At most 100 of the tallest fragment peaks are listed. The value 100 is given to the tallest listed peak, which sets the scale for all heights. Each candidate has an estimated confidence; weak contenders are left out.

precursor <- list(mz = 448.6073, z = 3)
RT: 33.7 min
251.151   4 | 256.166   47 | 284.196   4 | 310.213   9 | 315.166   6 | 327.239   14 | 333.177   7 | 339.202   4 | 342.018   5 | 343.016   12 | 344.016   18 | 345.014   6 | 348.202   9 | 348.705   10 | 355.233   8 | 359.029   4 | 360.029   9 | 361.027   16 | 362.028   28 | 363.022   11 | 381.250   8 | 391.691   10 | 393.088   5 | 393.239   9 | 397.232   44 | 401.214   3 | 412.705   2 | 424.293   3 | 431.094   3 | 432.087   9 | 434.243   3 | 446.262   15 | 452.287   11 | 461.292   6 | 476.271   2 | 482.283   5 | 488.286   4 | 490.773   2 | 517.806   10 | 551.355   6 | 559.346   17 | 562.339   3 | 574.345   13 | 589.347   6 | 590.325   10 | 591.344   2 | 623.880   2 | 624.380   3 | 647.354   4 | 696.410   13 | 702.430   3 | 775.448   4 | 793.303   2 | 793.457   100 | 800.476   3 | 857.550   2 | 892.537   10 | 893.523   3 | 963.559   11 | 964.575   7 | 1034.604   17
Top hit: PVLAAVPHIIEGK - 99%
Chemical formula: C63H106N16O16 | Calculated monoisotopic mass: 1342.7973 Da | Share of listed intensity explained: 64% | Protein match: NADH-quinone oxidoreductase subunit D (nuoD, Q1D8S7) | Protein positions: 382-394 | Neutral mass: 1342.800 Da | Stretches of unproven order: E11-K13
Marked peaks: 251.15 [HI internal] | 256.17 [LAA internal] | 284.20 [VLA internal] | 310.21 [b3] | 315.17 [y3-H2O] | 333.18 [y3] | 339.20 [AAVP internal] | 348.20 [PHI internal] | 348.71 [y6(2+)] | 355.23 [VLAA internal] | 381.25 [b4] | 393.24 [b8(2+)] | 397.23 [y7(2+)] | 424.29 [a5] | 446.26 [y4] | 452.29 [b5] | 482.28 [y9(2+)] | 517.81 [y10(2+)] | 551.36 [b6] | 559.35 [y5] | 574.35 [y11(2+)] | 623.88 [y12(2+)] | 624.38 [y12(2+) isotope] | 647.35 [PHIIEG internal] | 696.41 [y6] | 775.45 [y7-H2O] | 793.46 [y7] | 963.56 [y9] | 1034.60 [y10]

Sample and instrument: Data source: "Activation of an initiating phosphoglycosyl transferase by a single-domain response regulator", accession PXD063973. The biological material was derived from Myxococcus xanthus DK 1622. Digestion protease: trypsin. Instrument = Orbitrap Exploris 480; fragmentation = HCD.